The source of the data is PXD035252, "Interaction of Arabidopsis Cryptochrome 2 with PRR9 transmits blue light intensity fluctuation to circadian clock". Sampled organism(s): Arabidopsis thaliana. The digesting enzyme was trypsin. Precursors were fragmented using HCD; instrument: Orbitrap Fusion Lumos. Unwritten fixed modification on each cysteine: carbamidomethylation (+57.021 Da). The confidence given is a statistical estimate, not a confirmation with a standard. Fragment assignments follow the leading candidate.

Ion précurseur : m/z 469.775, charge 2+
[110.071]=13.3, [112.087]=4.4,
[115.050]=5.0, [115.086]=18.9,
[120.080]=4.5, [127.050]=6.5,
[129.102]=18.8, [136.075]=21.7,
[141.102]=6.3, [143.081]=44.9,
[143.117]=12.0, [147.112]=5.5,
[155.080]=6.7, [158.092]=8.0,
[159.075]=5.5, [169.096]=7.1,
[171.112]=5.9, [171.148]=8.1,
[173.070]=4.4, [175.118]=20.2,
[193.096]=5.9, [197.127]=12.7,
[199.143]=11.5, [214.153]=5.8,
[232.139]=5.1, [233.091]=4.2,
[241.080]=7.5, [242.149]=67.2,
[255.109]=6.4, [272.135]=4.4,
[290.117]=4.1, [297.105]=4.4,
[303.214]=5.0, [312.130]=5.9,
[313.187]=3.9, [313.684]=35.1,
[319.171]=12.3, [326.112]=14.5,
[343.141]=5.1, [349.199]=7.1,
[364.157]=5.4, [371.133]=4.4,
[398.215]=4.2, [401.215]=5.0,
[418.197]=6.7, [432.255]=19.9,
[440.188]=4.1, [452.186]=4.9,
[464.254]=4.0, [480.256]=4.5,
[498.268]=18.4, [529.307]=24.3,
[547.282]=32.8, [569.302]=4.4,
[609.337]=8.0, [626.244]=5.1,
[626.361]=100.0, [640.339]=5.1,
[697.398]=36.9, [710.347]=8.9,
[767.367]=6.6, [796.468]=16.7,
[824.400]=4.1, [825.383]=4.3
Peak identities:
- imm R-NH3, 112.087
- y1-NH3, 158.092
- y1, 175.118
- b3, 313.187
- y5 2+, 313.684
- y3, 401.215
- y4-H2O, 480.256
- y4, 498.268
- y5-NH3, 609.337
- y5, 626.361
Putative IDs: {"KPSKPEPR": "75%", "anything else": "25%"}
Looks chimeric with: GGGGYDLSGR (2+), giving b2 115.050, y2 232.139, y3 319.171, y4 432.255, y5 547.282, y6 710.347, y7 767.367